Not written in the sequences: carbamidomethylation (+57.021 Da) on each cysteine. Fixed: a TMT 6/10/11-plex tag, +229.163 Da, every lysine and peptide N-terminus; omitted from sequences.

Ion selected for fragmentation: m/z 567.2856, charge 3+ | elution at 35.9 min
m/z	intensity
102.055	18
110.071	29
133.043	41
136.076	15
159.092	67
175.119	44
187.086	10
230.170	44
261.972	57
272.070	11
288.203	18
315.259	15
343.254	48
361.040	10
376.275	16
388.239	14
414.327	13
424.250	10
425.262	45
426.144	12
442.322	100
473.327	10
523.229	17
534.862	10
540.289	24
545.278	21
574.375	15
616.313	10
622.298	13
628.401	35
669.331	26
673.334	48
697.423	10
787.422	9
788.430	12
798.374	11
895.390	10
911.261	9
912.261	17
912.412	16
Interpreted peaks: [(175.12, "y1"), (288.20, "y2"), (425.26, "y3"), (540.29, "y4"), (669.33, "y5"), (798.37, "y6"), (912.41, "y7"), (343.25, "b1"), (442.32, "b2"), (628.40, "b3"), (788.43, "b4"), (895.39, "y7-NH3"), (315.26, "a1"), (414.33, "a2"), (102.06, "imm E"), (110.07, "imm H"), (133.04, "imm C(cam)"), (159.09, "imm W"), (230.17, "cleaved tag")]
Sequences that fit:
1) LVWCNEEDHLR, secure
Molecular formula: C71[13C]4H115N20[15N]O22S
Source protein: Arginine kinase (Q9NH48)
Location: 219-229
Peptide ends: one end was not made by the enzyme

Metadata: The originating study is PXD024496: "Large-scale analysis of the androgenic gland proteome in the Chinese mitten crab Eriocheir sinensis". Material from Eriocheir sinensis was analysed. Recorded for this sample: material: androgenic gland. Enzymatic digestion was performed using trypsin. The instrument was Q Exactive HF, and the fragmentation method was HCD.